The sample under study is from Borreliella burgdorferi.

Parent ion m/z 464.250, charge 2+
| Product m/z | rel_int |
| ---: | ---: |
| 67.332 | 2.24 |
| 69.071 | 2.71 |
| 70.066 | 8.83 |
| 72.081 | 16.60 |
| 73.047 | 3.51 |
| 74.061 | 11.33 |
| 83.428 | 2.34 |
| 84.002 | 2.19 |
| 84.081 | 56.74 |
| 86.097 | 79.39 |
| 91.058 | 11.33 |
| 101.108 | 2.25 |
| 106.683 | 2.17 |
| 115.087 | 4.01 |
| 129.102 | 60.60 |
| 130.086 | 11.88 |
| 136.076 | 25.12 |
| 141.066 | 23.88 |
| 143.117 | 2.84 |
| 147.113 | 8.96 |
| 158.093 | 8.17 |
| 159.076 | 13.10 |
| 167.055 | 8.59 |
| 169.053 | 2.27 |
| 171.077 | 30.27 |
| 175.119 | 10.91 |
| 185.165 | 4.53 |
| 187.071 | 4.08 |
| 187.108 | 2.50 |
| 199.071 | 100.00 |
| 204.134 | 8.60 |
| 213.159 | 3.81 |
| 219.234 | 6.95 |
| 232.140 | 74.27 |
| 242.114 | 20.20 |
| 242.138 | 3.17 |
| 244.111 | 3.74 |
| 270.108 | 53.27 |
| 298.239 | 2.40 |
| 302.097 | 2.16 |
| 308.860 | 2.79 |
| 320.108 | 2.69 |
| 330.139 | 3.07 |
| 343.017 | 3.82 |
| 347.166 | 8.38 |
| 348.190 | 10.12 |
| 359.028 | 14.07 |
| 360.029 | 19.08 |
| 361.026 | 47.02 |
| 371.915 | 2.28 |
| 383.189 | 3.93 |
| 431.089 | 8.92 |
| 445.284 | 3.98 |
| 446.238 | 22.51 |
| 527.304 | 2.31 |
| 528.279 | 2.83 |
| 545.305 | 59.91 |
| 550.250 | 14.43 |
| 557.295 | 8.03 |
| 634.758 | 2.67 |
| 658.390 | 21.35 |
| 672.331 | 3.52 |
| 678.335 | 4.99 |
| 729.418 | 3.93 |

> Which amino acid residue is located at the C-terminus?
Arginine, symbol R.

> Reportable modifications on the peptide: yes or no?
Yes. Present: acetylation on the N-terminus and deamidation on N7.

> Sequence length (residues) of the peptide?
It has 9 residues.

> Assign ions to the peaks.
y1 at 175.119, y2 at 232.140, y3 at 347.166, y4 at 446.238, y1-NH3 at 158.093, y3-NH3 at 330.139, b7-H2O at 678.335, imm P at 70.066, imm V at 72.081, imm T at 74.061, imm L/I at 86.097

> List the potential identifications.
[Acetyl]-PTIAGVN[Deamidated]GR (confidence 0.99)

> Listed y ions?
y1, y2, y3 and y4.

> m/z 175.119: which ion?
What appears at m/z 175.119 is y1, namely the last residue (R), charge 1+.